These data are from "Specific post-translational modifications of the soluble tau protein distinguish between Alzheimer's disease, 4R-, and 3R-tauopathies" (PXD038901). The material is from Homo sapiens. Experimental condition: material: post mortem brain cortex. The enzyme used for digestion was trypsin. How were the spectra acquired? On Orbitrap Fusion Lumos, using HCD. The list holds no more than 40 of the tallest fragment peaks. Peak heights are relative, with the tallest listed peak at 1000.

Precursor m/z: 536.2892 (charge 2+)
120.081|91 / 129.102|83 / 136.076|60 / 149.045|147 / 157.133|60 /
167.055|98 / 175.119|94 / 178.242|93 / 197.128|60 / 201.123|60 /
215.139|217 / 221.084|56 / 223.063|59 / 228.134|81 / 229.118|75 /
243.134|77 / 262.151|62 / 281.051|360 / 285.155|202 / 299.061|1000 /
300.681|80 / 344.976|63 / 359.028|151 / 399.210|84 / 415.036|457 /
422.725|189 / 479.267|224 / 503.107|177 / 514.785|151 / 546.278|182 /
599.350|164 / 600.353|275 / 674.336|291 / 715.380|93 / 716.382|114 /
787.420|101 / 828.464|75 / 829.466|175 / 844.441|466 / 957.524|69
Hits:
1) (carb)-ALGLQFHSR, probability 85%
Modifications: carbamylation on the N-terminus
Chemical formula: C47H74N16O13
Precursor mass error: +1.6 ppm
Explained intensity: 32%
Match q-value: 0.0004
From protein: Mitochondrial import inner membrane translocase subunit TIM44 (TIMM44, O43615)
Observed mass: 1070.564 Da
Assigned peaks: 175.119 (y1), 262.151 (y2), 399.210 (y3), 546.278 (y4), 674.336 (y5), 787.420 (y6), 844.441 (y7), 422.725 (y7²⁺), 957.524 (y8), 479.267 (y8²⁺), 228.134 (b2), 285.155 (b3), 120.081 (immonium F)